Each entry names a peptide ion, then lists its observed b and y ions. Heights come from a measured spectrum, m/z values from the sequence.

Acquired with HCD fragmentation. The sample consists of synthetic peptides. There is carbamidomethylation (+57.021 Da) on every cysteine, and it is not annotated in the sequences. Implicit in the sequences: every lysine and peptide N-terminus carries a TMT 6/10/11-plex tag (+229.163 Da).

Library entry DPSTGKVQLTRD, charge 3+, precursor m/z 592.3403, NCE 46
[290.146 700] = y2|[345.197 10000] = b1|[391.194 500] = y3|[442.250 700] = b2
[504.278 700] = y4|[522.808 4099] = b6^2+|[529.282 1000] = b3|[544.835 200] = y7^2+
[572.342 1899] = b7^2+|[573.346 300] = y8^2+|[623.869 300] = y9^2+|[630.330 500] = b4
[632.336 1000] = y5|[636.372 2100] = b8^2+|[667.385 400] = y10^2+|[687.351 1000] = b5
[692.914 300] = b9^2+|[715.912 3799] = y11^2+|[731.405 1200] = y6|[743.438 500] = b10^2+
[1143.677 500] = b7|[1145.684 400] = y8|[1246.732 300] = y9|[1333.764 400] = y10

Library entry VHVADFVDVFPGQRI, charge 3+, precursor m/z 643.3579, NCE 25
[283.187 300] = b3^2+|[285.672 1200] = y5^2+|[318.705 400] = b4^2+|[359.206 700] = y6^2+
[376.219 2400] = b5^2+|[449.753 3601] = b6^2+|[466.298 400] = b2|[473.283 300] = y4
[499.287 1500] = b7^2+|[556.801 10000] = b8^2+|[565.366 200] = b3|[570.336 6099] = y5
[606.335 3501] = b9^2+|[636.403 300] = b4|[679.869 600] = b10^2+|[717.404 2600] = y6
[751.430 400] = b5|[816.473 800] = y7|[898.498 300] = b6|[931.500 2100] = y8
[997.567 200] = b7|[1030.568 400] = y9|[1112.594 300] = b8|[1211.662 200] = b9
[1292.663 100] = y11

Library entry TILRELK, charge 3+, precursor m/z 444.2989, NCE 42
[331.218 4424] = b1|[357.247 1333] = b4^2+|[376.276 6060] = y1|[387.755 242] = y4^2+
[421.768 788] = b5^2+|[444.297 10000] = y5^2+|[478.311 303] = b6^2+|[489.360 3030] = y2
[500.839 788] = y6^2+|[557.386 2122] = b3|[618.402 2303] = y3

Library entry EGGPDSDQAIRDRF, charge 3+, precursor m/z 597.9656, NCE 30
[166.086 200] = y1|[322.187 3000] = y2|[359.213 900] = b1|[389.222 200] = y6^2+
[416.234 300] = b2|[437.214 500] = y3|[453.251 10000] = y7^2+|[473.256 1400] = b3
[510.765 200] = y8^2+|[554.281 7900] = y9^2+|[660.321 200] = y11^2+|[678.341 300] = b11^2+
[685.335 4199] = b5|[688.831 100] = y12^2+|[717.342 800] = y13^2+|[735.855 2600] = b12^2+
[772.367 300] = b6|[887.394 3000] = b7|[905.495 100] = y7|[1015.453 100] = b8

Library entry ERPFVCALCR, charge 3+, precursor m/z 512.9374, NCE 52
[175.119 10000] = y1|[258.161 1017] = b2^2+|[306.687 508] = b3^2+|[335.150 2542] = y2
[359.213 5933] = b1|[380.221 2542] = b4^2+|[429.755 1694] = b5^2+|[448.234 1526] = y3
[509.771 2542] = b6^2+|[515.314 508] = b2|[519.271 2542] = y4|[545.289 339] = b7^2+
[679.301 2881] = y5|[759.435 339] = b4|[778.370 1187] = y6|[858.503 170] = b5
[925.438 508] = y7|[1018.534 339] = b6|[1022.491 1017] = y8

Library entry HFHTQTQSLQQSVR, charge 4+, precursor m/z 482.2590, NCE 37
[175.119 9800] = y1|[274.187 1000] = y2|[326.182 2000] = b3^2+|[361.219 4399] = y3
[367.229 2500] = b1|[376.706 2600] = b4^2+|[440.735 6001] = b5^2+|[473.259 2400] = y8^2+
[489.278 10000] = y4|[491.259 4099] = b6^2+|[514.298 4900] = b2|[555.288 4600] = b7^2+
[598.804 3301] = b8^2+|[617.337 9702] = y5|[651.356 4399] = b3|[752.404 1700] = b4
[880.463 1300] = b5

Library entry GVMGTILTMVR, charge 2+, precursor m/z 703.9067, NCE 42
[175.119 10000] = y1|[274.187 1100] = y2|[287.192 5801] = b1|[386.260 4600] = b2
[405.228 1000] = y3|[417.249 100] = y7^2+|[506.276 800] = y4|[517.301 2300] = b3
[574.322 2100] = b4|[619.360 800] = y5|[675.370 9199] = b5|[732.444 700] = y6
[788.454 6899] = b6|[833.491 300] = y7|[890.513 1600] = y8|[901.538 2600] = b7
[1002.586 1600] = b8|[1021.553 1899] = y9|[1120.622 600] = y10|[1133.626 400] = b9

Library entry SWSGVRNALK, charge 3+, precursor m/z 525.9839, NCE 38
[245.184 200] = y2^2+|[317.202 2500] = b1|[376.276 10000] = y1|[415.774 400] = y5^2+
[451.756 4700] = b6^2+|[489.360 6899] = y2|[493.819 1000] = y7^2+|[503.282 1500] = b2
[508.777 1700] = b7^2+|[537.335 1899] = y8^2+|[544.296 1000] = b8^2+|[560.397 3899] = y3
[590.314 1700] = b3|[600.838 1899] = b9^2+|[630.375 3301] = y9^2+|[647.335 6602] = b4
[674.440 4900] = y4|[746.403 2600] = b5

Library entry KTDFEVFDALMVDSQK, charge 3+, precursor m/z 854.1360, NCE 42
[294.218 300] = b1^2+|[344.742 200] = b2^2+|[376.276 2800] = y1|[402.255 5698] = b3^2+
[475.789 900] = b4^2+|[504.334 900] = y2|[540.310 7100] = b5^2+|[587.428 500] = b1
[589.845 2900] = b6^2+|[591.366 3501] = y3|[663.379 900] = b7^2+|[706.393 2500] = y4
[720.892 10000] = b8^2+|[756.411 2100] = b9^2+|[803.503 1100] = b3|[805.462 1600] = y5
[812.953 900] = b10^2+|[936.502 1100] = y6|[950.571 300] = b4|[1049.586 400] = y7
[1079.614 1300] = b5|[1120.623 300] = y8|[1178.682 300] = b6|[1235.650 200] = y9
[1440.777 600] = b8|[1511.815 100] = b9

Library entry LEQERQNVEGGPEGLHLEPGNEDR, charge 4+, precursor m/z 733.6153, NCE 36
[175.119 2000] = y1|[290.146 1100] = y2|[343.254 300] = b1|[344.156 300] = y6^2+
[419.188 100] = y3|[443.253 300] = b5^2+|[472.297 400] = b2|[533.749 1801] = y9^2+
[564.304 400] = b7^2+|[590.253 600] = y5|[600.355 400] = b3|[613.838 500] = b8^2+
[618.802 400] = y11^2+|[668.343 2900] = b16^3+|[678.359 1200] = b9^2+|[687.306 9600] = y6
[706.038 800] = b17^3+|[706.870 600] = b10^2+|[731.850 100] = y13^2+|[735.381 3501] = b11^2+
[749.052 2200] = b18^3+|[760.360 100] = y14^2+|[783.907 200] = b12^2+|[788.871 300] = y15^2+
[816.348 3999] = y7|[838.424 100] = b21^3+|[848.429 2500] = b13^2+|[853.392 100] = y16^2+
[876.939 10000] = b14^2+|[881.438 200] = b22^3+|[929.432 5098] = y8|[933.481 8901] = b15^2+
[1002.011 500] = b16^2+|[1058.553 100] = b17^2+|[1066.491 1200] = y9|[1123.074 400] = b18^2+
[1226.669 100] = b8|[1236.597 100] = y11|[1355.712 100] = b9|[1469.755 100] = b11

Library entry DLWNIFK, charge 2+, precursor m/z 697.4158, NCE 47
[345.197 10000] = b1|[376.276 2600] = y1|[458.281 3899] = b2|[523.344 2100] = y2
[636.428 600] = y3|[644.361 1700] = b3|[750.471 600] = y4|[758.403 3301] = b4
[871.488 400] = b5|[936.550 200] = y5

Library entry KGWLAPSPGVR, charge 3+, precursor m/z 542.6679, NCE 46
[175.119 8398] = y1|[214.634 400] = y4^2+|[274.187 500] = y2|[294.218 1200] = b1^2+
[306.677 100] = y6^2+|[322.728 3799] = b2^2+|[331.209 600] = y3|[415.768 10000] = b3^2+
[428.262 4700] = y4|[472.310 6899] = b4^2+|[507.829 6899] = b5^2+|[515.294 1801] = y5
[556.355 500] = b6^2+|[587.428 1200] = b1|[599.871 1801] = b7^2+|[612.346 6001] = y6
[644.450 1600] = b2|[676.908 400] = b9^2+|[683.383 3701] = y7|[726.442 100] = b10^2+
[796.468 2200] = y8|[830.529 2300] = b3|[943.613 1500] = b4|[982.547 600] = y9
[1014.650 1100] = b5|[1039.568 2200] = y10|[1198.735 200] = b7